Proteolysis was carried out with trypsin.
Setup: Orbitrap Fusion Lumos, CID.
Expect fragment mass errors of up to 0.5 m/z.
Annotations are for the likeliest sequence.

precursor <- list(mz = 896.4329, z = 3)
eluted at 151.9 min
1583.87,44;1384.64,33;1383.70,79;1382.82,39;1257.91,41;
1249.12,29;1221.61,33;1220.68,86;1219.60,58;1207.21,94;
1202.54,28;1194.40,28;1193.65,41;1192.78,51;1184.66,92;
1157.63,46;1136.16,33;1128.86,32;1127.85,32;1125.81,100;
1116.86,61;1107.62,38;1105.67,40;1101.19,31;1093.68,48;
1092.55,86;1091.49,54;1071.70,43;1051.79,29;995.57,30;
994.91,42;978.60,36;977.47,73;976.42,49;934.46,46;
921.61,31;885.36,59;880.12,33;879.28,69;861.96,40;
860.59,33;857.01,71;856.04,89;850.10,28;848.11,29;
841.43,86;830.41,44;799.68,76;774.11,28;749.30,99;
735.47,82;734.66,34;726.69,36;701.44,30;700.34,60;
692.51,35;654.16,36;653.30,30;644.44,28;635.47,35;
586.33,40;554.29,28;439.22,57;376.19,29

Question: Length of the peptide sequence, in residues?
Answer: Number of residues: 19.

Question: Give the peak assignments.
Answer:
y3+: 439.22
y4+: 586.33
y5+: 700.34
y7+: 976.42
y8+: 1091.49
y9+: 1219.60
b7+: 1105.67
b9++: 653.30
b14++: 994.91
b15++: 1051.79
y9-NH3+: 1202.54
b9-H2O++: 644.44
y13++ or b5-H2O+: 841.43
y5+ isotope: 701.44

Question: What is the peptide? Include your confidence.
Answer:
#1 EEQK[TMT6plex]DFVSLYQDFENFYTR | 99%